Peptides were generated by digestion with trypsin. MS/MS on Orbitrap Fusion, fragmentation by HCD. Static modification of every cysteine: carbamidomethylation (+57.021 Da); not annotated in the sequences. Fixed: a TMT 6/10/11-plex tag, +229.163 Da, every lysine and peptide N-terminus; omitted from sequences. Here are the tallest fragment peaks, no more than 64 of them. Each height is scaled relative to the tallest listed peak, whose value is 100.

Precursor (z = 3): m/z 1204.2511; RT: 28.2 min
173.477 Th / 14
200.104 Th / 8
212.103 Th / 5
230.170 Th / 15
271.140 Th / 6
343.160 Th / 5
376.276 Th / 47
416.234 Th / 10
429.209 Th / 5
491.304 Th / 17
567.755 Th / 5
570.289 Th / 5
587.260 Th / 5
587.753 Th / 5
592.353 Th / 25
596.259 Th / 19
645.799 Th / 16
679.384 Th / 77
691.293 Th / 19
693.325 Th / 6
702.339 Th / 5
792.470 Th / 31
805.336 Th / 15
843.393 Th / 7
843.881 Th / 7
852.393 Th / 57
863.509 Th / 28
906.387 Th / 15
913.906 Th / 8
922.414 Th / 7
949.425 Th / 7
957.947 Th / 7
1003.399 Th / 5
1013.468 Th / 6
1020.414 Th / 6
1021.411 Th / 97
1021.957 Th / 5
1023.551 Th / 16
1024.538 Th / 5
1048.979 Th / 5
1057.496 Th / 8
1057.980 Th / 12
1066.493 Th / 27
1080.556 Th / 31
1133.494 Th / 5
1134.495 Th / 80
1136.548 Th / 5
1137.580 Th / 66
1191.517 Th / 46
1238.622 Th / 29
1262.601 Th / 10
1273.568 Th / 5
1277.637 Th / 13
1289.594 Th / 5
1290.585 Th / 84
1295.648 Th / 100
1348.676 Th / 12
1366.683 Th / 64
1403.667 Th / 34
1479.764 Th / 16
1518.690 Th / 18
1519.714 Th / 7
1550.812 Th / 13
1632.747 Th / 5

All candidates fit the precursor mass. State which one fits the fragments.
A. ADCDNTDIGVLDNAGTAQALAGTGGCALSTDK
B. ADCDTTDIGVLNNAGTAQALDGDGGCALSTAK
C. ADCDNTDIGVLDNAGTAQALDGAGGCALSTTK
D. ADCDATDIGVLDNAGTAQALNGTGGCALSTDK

(A)

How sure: 99%
Marked peaks:
y1	376.276
y2	491.304
y3	592.353
y4	679.384
y5	792.470
y6	863.509
y8	1080.556
y9	1137.580
y10	1238.622
y11	1295.648
y12	1366.683
y13	1479.764
y14	1550.812
b2	416.234
b4	691.293
b5	805.336
b6	906.387
b7	1021.411
b8	1134.495
b9	1191.517
b10	1290.585
b11	1403.667
b12	1518.690
b13	1632.747
y11-H2O	1277.637
y12-H2O	1348.676
b7-H2O	1003.399
b10-NH3	1273.568
AQ internal	200.104
AQA internal	271.140
LDN internal	343.160
tag ion	230.170